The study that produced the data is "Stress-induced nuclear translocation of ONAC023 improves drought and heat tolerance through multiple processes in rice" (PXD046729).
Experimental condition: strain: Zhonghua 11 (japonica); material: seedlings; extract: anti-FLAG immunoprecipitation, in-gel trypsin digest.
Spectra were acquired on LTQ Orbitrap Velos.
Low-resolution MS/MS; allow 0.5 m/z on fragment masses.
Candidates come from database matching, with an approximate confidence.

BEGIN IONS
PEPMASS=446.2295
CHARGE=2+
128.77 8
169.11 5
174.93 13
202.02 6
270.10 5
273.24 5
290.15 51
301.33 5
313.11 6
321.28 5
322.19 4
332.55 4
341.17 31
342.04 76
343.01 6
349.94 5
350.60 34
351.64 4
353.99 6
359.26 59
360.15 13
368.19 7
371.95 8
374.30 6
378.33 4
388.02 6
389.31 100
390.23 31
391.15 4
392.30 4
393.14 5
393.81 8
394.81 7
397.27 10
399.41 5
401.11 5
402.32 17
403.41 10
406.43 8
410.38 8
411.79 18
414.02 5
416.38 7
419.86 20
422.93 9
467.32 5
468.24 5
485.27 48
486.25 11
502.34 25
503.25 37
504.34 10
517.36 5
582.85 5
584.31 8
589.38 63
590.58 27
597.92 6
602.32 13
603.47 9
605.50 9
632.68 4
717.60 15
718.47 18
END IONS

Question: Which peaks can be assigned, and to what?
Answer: {"389.31": "y3", "502.34": "y4", "589.38": "y5", "718.47": "y6", "503.25": "b4", "485.27": "b4-H2O", "486.25": "b4-H2O M+1", "504.34": "b4 M+1", "590.58": "y5 M+1"}

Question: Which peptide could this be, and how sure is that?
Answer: {"[+42.0106]-MESLTLR": 0.99}

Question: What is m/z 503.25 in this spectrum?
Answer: m/z: 503.25 | Ion: b4 | Description: the first 4 residues (MESL), charge 1+

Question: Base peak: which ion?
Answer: At m/z 389.31: y3, corresponding to the last 3 residues (TLR), charge 1+.

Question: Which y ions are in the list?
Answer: y3, y4, y5 and y6.

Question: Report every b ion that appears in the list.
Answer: b4.